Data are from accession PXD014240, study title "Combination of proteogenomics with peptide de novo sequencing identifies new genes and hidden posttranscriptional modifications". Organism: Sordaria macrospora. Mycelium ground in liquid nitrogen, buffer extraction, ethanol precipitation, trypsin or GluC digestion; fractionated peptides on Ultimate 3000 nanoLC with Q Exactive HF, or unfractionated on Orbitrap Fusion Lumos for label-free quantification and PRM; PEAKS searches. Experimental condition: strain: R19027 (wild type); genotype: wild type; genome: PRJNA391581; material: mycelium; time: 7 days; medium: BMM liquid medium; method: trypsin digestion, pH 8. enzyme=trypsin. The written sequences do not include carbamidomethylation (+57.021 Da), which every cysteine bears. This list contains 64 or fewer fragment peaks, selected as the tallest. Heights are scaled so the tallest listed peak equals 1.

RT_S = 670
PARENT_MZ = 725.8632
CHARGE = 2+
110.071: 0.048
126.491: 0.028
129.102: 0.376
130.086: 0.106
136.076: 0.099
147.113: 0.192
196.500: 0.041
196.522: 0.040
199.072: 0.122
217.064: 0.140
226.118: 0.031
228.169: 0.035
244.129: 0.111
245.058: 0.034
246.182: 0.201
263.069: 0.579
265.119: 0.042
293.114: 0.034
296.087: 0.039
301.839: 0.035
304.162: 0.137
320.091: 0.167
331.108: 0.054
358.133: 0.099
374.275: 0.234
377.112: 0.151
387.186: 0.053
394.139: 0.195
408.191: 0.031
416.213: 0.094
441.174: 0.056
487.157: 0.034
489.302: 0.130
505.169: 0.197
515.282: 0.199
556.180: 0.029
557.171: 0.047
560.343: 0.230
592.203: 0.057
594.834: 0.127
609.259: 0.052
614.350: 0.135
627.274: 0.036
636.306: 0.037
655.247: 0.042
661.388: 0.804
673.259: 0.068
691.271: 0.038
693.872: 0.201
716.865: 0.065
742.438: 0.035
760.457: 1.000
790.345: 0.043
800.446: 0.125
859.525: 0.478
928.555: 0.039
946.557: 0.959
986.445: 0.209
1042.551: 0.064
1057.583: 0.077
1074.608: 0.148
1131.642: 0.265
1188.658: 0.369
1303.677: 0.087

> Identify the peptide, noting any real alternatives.
- M[+15.9949]DGGQSVVTADKVK | near certain

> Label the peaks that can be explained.
760.457 y7
946.557 y9
661.388 y6
263.069 b2
859.525 y8
129.102 y1-H2O
1188.658 y12
1131.642 y11
374.275 y3
560.343 y5
246.182 y2
505.169 b5
147.113 y1
320.091 b3
377.112 b4
1074.608 y10
489.302 y4
594.834 y12++
199.072 b2-CH4SO
244.129 int DK
130.086 y1-NH3
358.133 int DGGQ
416.213 int TADK
1303.677 y13
1057.583 y10-NH3
673.259 b7-H2O
716.865 precursor-H2O++
592.203 b6
441.174 b5-CH4SO
387.186 int VTAD
790.345 b8
928.555 y9-H2O
691.271 b7
627.274 b7-CH4SO
228.169 y2-H2O
742.438 y7-H2O
245.058 b2-H2O
487.157 b5-H2O

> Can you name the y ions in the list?
y1, y2, y3, y4, y5, y6, y7, y8, y9, y10, y11, y12 and y13.

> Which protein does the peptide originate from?
Transcription initiation factor IIA subunit 2 (SMACR_04761, A0A8S9A8S0), residues 90 to 103.

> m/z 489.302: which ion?
For m/z 489.302, the assignment is y4: the last 4 residues (DKVK), charge 1+.

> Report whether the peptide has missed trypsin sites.
missed=1; after K12.